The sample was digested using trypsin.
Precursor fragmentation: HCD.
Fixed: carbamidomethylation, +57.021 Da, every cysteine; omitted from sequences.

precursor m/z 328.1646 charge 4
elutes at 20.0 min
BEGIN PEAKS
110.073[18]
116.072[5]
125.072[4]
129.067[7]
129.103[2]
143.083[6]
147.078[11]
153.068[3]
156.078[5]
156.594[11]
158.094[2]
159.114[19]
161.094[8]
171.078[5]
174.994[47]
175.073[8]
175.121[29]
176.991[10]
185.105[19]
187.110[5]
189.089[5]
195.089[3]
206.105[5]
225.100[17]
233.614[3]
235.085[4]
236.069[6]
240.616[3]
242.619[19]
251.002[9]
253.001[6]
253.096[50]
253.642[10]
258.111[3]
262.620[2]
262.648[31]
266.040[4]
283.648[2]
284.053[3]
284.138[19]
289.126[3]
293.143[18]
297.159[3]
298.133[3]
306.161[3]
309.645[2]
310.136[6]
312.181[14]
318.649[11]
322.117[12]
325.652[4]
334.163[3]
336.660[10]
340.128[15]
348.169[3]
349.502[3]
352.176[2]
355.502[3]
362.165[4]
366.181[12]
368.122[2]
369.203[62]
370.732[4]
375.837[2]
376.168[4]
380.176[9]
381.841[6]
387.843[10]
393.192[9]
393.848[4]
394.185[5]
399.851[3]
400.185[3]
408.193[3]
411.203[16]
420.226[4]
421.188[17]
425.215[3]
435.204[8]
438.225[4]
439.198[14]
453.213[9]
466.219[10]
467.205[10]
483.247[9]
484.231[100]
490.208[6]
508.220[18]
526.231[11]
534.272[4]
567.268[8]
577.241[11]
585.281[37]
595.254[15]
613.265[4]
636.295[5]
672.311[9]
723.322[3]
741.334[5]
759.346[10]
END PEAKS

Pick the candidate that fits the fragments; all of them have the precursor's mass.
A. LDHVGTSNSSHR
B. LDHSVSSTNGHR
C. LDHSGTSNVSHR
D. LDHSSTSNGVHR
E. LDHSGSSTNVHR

B

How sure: 99%
Ions assigned: [(110.073, "imm. H"), (156.594, "y2++"), (158.094, "y1-NH3"), (175.121, "y1"), (185.105, "y3++"), (233.614, "y4-NH3++"), (283.648, "y5-H2O++"), (284.138, "y5-NH3++"), (312.181, "y2"), (322.117, "internal DHS-H2O"), (340.128, "internal DHS"), (348.169, "b3-H2O"), (352.176, "y3-NH3"), (366.181, "b3"), (369.203, "y3"), (411.203, "internal HSVS"), (435.204, "b4-H2O"), (439.198, "internal DHSV"), (453.213, "b4"), (466.219, "y4-NH3"), (483.247, "y4"), (534.272, "b5-H2O"), (567.268, "y5-NH3"), (741.334, "y7-NH3")]